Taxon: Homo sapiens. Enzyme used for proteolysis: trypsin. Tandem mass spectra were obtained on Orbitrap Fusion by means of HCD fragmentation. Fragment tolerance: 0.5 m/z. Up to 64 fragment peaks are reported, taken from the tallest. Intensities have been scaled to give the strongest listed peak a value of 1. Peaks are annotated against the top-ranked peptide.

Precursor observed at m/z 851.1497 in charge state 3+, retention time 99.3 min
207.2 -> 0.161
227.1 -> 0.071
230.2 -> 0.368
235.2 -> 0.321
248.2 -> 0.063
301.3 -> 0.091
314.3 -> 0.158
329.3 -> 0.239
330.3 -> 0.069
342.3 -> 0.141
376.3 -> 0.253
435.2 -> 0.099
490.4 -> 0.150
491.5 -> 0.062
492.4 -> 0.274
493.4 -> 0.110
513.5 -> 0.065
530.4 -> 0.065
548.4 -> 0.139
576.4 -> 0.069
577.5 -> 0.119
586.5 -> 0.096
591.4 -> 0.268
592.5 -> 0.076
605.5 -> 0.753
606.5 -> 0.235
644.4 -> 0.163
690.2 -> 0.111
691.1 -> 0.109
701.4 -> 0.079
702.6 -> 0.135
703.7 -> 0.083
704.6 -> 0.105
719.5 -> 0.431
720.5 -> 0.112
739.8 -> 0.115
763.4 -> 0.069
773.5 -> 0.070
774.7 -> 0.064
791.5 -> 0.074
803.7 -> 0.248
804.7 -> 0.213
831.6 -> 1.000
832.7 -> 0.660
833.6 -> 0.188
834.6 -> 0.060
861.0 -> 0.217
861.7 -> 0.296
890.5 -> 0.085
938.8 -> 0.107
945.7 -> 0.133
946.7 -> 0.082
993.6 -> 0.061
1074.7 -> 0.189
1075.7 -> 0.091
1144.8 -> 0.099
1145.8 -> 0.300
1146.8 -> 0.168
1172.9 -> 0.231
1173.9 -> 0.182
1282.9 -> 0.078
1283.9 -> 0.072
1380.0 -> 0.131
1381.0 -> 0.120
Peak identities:
a1 301.3
b1 329.3
y1 376.3
y2 490.4
y2 isotope 491.5
b2 492.4
b2 isotope 493.4
b7++ 513.5
a3 577.5
y3 591.4
y3 isotope 592.5
b3 605.5
b3 isotope 606.5
y4-H2O 701.4
b4 702.6
y4 719.5
y4 isotope 720.5
b11++ 739.8
y12-H2O++ or b12++ 803.7
b5 831.6
y6 945.7
y6 isotope 946.7
y7 1074.7
y7 isotope 1075.7
y8 1145.8
y8 isotope 1146.8
b8 1172.9
b8 isotope 1173.9
y9 1282.9
y9 isotope 1283.9
Peptide: [TMT6plex]-VYLPEPPFPHAELIQTNK[TMT6plex], 99%
PTMs: a TMT 6/10/11-plex tag on the N-terminus and a TMT 6/10/11-plex tag on K18
Elemental formula: C115[13C]8H189N25[15N]2O31
Theoretical neutral mass: 2550.4252 Da
Precursor error: +0.8 ppm
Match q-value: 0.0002
Protein: Integrator complex subunit 9 (INTS9, Q9NV88)
Neutral mass: 2550.427 Da
Residues the ladder does not order: none